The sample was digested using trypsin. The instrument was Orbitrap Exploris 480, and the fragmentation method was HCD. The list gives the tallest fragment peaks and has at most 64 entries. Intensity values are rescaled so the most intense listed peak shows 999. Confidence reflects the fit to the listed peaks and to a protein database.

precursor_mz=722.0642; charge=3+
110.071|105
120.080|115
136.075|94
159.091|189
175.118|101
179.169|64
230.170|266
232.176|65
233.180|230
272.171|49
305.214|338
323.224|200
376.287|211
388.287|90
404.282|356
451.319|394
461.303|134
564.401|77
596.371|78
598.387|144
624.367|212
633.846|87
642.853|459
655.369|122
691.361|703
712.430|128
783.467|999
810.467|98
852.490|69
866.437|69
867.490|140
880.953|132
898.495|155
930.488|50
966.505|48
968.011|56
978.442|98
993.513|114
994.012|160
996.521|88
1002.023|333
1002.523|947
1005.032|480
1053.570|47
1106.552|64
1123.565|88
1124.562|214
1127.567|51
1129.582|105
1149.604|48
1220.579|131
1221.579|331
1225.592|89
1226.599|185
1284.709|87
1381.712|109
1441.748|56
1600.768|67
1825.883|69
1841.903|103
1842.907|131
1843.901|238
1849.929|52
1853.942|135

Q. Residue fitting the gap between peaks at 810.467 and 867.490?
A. Between the peaks lies a gap of 57.023, matching glycine (G), for which the residue mass is 57.021.

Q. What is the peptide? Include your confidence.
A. {"[TMTpro]-VGYVSGWGRN[Deamidated]ANFK[TMTpro]": "very high"}

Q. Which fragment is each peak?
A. 120.080: Imm-F; 136.075: Imm-Y; 159.091: Imm-W; 305.214: cleaved tag; 376.287: a(1); 404.282: b(1); 451.319: y(1); 461.303: b(2); 596.371: a(3); 598.387: y(2); 624.367: b(3); 633.846: b(9)(2+); 691.361: b(10)(2+); 712.430: y(3); 783.467: y(4); 810.467: b(5); 867.490: b(6); 880.953: y(13)(2+); 898.495: y(5); 1053.570: b(7); 1381.712: b(10); 1441.748: y(10)

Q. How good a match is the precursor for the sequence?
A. The calculated value is m/z 722.0647, and the resulting error is -0.7 ppm.

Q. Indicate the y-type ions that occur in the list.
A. y1, y2, y3, y4, y5, y10 and y13.

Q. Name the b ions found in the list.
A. b1, b2, b3, b5, b6, b7, b9 and b10.